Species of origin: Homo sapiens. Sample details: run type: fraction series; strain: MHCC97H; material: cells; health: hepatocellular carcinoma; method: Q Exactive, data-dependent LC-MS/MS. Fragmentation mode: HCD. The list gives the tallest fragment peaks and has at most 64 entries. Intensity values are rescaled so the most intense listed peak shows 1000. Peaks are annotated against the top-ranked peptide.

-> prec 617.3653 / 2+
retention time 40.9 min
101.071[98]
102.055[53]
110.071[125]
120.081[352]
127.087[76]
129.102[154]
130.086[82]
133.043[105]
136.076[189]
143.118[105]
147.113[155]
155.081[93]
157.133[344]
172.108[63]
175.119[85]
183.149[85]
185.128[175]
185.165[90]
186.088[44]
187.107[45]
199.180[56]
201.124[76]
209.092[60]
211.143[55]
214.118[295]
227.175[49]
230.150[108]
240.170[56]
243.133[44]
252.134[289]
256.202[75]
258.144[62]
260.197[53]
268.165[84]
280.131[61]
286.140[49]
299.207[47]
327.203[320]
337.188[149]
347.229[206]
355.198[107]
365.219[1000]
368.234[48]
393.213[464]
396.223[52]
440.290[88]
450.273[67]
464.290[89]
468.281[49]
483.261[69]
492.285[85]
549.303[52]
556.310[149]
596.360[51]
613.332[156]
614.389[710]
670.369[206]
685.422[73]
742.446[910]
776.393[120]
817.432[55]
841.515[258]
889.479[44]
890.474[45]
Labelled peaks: {"147.113": "y1 +K", "260.197": "y2 +I", "347.229": "y3 +S", "614.389": "y6 +PGL", "685.422": "y7 +A", "742.446": "y8 +G", "841.515": "y9 +V", "209.092": "b2 +[Gln->pyro-Glu]-QP", "280.131": "b3 +A", "393.213": "b4 +L", "492.285": "b5 +V", "549.303": "b6 +G", "129.102": "y1-H2O", "130.086": "y1-NH3", "252.134": "a3", "365.219": "a4", "464.290": "a5", "258.144": "int(GLS)", "268.165": "int(PGL)", "355.198": "int(PGLS)", "468.281": "int(PGLSI)", "101.071": "imm. Q"}
Hits: {"[Gln->pyro-Glu]-QPALVGAPGLSIK": "99%"}
Theoretical neutral mass: 1232.7129 Da
Precursor error: +2.6 ppm
Explained intensity: 53%
Protein: Max-binding protein MNT (MNT, Q99583)
Residues: 120-132